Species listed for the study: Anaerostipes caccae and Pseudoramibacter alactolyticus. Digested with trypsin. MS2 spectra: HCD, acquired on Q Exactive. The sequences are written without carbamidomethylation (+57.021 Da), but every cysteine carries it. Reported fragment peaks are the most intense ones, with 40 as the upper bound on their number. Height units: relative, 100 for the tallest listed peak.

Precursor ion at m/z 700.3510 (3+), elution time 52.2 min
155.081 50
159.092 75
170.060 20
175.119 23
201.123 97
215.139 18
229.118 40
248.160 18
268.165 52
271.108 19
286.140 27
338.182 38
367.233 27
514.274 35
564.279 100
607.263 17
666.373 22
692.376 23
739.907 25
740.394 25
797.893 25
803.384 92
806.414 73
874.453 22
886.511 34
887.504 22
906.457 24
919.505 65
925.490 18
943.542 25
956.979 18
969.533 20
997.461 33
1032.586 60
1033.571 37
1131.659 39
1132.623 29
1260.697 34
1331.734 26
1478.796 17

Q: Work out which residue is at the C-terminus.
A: That is arginine (R).

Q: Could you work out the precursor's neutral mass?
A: Taking the proton mass 1.00728 off the m/z and then multiplying by 3 gives 2098.031 Da.

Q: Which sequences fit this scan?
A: WTGEM(+15.99)FAEVLLNKPEYR
Assignment confidence: 0.99

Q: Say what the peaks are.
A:
175.119  y1
338.182  y2
564.279  y4
692.376  y5
806.414  y6
919.505  y7
1032.586  y8
1131.659  y9
1260.697  y10
1331.734  y11
666.373  y11^2
1478.796  y12
739.907  y12^2
906.457  y15^2
956.979  y16^2
874.453  y15-CH4SO^2
201.123  int EV-CO
229.118  int EV
159.092  Imm-W

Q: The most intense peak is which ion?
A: The peak at m/z 564.279 is the ion y4, which here means the last 4 residues (PEYR), charge 1+.

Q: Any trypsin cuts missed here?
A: No missed cleavages.